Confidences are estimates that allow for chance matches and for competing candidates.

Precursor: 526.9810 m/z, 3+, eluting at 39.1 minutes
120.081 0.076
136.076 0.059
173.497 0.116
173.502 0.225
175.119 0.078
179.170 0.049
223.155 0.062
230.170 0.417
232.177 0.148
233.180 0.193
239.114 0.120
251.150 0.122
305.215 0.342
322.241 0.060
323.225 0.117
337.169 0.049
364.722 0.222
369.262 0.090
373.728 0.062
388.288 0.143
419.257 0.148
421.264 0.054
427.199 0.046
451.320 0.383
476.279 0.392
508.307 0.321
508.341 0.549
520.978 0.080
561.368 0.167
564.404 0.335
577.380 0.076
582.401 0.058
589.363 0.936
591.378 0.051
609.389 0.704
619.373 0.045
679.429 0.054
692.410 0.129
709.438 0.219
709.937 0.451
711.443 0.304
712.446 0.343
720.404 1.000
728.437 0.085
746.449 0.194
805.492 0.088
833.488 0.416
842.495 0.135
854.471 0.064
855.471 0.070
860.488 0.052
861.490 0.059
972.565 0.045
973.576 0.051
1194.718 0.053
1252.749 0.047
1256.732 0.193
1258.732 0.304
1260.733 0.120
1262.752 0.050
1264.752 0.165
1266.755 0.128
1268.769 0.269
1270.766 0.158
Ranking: {"(+304.21)-NGLMLHTGK(+304.21)": "99%"}
Formula: C57[13C]14H121N15[15N]4O18S
Theoretical neutral mass: 1577.9209 Da
Mass error: +0.2 ppm
Share of listed intensity explained: 52%
Backbone bonds with an ion: 8 of 8
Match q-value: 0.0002
Neutral mass: 1577.921 Da
Residues the ladder does not order: none
What each peak is: b(4)+ (720.404), b(3)+ (589.363), y(3)+ (609.389), y(2)+ (508.341), b(5)+ (833.488), b(2)+ (476.279), y(1)+ (451.320), cleaved tag (305.215), y(4)-H2O++ (364.722), y(4)+ (746.449), a(3)+ (561.368), b(1)+ (419.257), a(4)+ (692.410), internal LH (251.150), internal HT (239.114), a(5)+ (805.492), y(4)-H2O+ (728.437), p-H2O+++ (520.978), internal LH-CO (223.155), y(4)++ (373.728), y(5)-H2O++ (421.264), y(6)-H2O+ 13C (973.576), y(3)-H2O+ (591.378), y(6)-H2O+ (972.565)

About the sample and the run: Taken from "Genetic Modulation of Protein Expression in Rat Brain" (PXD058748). Sampled organism(s): Rattus norvegicus. Conditions of this sample: material: whole brain. Proteolytic enzyme: trypsin. How were the spectra acquired? On Orbitrap Fusion, using HCD.